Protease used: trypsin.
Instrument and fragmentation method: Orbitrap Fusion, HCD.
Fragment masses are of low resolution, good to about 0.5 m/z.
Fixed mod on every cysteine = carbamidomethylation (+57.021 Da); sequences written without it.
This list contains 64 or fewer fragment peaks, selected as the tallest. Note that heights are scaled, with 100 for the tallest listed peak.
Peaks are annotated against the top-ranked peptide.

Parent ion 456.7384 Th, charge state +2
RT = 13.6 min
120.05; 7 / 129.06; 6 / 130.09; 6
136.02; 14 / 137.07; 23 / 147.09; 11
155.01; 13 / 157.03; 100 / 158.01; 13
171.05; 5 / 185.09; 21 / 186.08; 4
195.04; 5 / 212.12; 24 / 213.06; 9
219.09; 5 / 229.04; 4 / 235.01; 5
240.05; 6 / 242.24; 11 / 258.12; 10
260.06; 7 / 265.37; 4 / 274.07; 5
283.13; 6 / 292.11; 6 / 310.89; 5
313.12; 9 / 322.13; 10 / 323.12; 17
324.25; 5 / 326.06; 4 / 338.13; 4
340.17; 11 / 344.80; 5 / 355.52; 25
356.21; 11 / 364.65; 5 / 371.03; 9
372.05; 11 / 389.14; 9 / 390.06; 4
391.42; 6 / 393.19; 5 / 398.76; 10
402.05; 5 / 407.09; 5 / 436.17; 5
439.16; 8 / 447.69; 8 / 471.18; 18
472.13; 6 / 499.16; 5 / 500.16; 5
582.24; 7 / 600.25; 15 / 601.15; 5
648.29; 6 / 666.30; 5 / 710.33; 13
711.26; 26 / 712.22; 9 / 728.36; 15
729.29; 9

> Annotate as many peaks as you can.
155.01 is y1, 212.12 is y2, 340.17 is y3, 471.18 is y4, 600.25 is y5, 728.36 is y6, 364.65 is y6^2+, 185.09 is b2, 313.12 is b3, 137.07 is y1-H2O, 195.04 is y2-NH3, 322.13 is y3-H2O, 323.12 is y3-NH3, 582.24 is y5-H2O, 710.33 is y6-H2O, 711.26 is y6-NH3, 157.03 is a2, 447.69 is parent-H2O^2+, 472.13 is y4 isotope, 601.15 is y5 isotope, 712.22 is y6-NH3 isotope, 729.29 is y6 isotope

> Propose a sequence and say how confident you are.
{"AIQEMQGK(+8.01)": "near certain"}

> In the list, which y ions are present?
y1, y2, y3, y4, y5 and y6.

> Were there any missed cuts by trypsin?
The peptide contains none.